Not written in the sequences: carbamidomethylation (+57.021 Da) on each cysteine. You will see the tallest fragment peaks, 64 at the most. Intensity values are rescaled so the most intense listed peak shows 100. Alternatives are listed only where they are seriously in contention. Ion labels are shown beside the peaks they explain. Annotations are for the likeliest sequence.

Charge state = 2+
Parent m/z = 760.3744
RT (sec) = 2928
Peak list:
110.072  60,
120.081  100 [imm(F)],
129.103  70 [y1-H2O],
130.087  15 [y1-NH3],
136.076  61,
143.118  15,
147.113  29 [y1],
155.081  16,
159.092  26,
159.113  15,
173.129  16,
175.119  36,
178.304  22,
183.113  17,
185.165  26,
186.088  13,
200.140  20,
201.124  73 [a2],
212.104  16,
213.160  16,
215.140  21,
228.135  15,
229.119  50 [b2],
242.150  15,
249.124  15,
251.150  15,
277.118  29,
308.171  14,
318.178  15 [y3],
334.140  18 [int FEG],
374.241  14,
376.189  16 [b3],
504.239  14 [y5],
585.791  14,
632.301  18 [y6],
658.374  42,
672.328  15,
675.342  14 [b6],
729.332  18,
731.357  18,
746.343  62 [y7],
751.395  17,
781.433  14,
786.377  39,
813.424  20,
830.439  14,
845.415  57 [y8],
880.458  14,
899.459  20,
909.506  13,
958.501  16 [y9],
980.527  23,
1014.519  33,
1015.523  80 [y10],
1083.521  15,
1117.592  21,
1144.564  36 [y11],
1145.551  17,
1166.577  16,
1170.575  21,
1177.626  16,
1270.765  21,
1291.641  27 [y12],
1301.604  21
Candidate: DLFEGLVNQDANGK - very strong
Elemental formula: C65H102N18O24
Calculated monoisotopic mass: 1518.7314 Da
Bonds covered: 10 of 13
Neutral mass: 1518.734 Da
Probably co-isolated: RLEASDGGLDSAELAAELGM[Oxidation]EHQAVVGAVK (4+, m/z 760.63): 374.241 y4, 786.377 b8, 899.459 b9, 1301.604 b13

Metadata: Digest: trypsin. Fragmentation: HCD; instrument: Orbitrap Fusion Lumos.